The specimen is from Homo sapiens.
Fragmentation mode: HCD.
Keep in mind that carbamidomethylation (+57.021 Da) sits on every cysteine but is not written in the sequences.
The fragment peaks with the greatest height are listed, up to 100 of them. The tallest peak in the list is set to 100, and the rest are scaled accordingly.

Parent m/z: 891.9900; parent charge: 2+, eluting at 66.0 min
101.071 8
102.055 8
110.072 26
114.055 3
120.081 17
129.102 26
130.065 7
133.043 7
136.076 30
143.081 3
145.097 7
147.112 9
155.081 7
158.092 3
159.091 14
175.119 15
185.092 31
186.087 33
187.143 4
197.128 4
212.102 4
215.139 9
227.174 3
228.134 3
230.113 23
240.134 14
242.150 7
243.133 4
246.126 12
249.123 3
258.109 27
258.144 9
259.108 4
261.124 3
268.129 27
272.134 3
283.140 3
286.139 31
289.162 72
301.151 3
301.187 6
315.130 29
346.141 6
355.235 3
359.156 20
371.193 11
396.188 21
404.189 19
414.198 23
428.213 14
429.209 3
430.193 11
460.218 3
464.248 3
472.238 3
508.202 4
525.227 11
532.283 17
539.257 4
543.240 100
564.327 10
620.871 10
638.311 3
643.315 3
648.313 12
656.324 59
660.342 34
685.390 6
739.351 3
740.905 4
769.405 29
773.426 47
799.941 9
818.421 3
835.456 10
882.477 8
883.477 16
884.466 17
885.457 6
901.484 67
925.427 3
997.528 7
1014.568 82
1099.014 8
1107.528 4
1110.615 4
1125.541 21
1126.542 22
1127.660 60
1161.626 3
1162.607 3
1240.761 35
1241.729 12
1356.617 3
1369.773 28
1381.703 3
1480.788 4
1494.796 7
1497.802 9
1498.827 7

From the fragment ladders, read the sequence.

The precursor at m/z 891.9900 with charge 2+ has a neutral mass of 1781.965 Da.

y ladder, read from the C-terminal end, beginning with water plus a proton (19.018):
y1 175.119: +156.101 = R
y2 289.162: +114.043 = N
y3 404.189: +115.027 = D
y4 532.283: +128.094 = K
y5 660.342: +128.059 = Q
y6 773.426: +113.084 = L/I
y7 901.484: +128.058 = Q
y8 1014.568: +113.084 = L/I
y9 1127.660: +113.092 = L/I
y11 1369.773: +242.113 = a gap that may be E + L/I, or N + Q (this step gives no order)
Going from the last y ion to the whole peptide (MH+): 413.20 = unidentified residues

Take a proton (1.007) as the start and read the b series from the N-terminus:
b1 114.055: +113.048 = A with the terminal +42.01
b2 185.092: +71.037 = A
b3 286.139: +101.047 = T
b4 414.198: +128.059 = Q
b5 543.240: +129.042 = E
b6 656.324: +113.084 = L/I
b7 769.405: +113.081 = L/I

For the matched peptide, [Acetyl]-AATQELLLQLQKDNR, the calculated mass is 1781.964 Da. Telling L from I takes more than these masses.

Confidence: 99%
Annotation:
543.240,b5
1014.568,y8
289.162,y2
901.484,y7
1127.660,y9
656.324,b6
773.426,y6
660.342,y5
185.092,b2
286.139,b3
769.405,b7
1369.773,y11
268.129,b3-H2O
258.109,internal-QE
414.198,b4
230.113,internal-TQ
396.188,b4-H2O
359.156,internal-TQE
404.189,y3
532.283,y4
884.466,y7-NH3
883.477,precursor-NH3²⁺
175.119,y1
525.227,b5-H2O
430.193,internal-ATQE
371.193,internal-QEL
620.871,y10²⁺
564.327,y9²⁺
835.456,y14²⁺
799.941,y13²⁺
215.139,internal-EL-CO
258.144,a3
102.055,immonium E
101.071,immonium Q
242.150,internal-LQ
685.390,y11²⁺
243.133,internal-EL
740.905,y12-NH3²⁺
212.102,internal-TQ-H2O
1110.615,y9-NH3
472.238,internal-TQEL
301.151,internal-ATQ
638.311,b6-H2O
158.092,y1-NH3
283.140,internal-ATQ-H2O
355.235,internal-LLQ
643.315,y5-NH3
272.134,y2-NH3
227.174,internal-LL
114.055,b1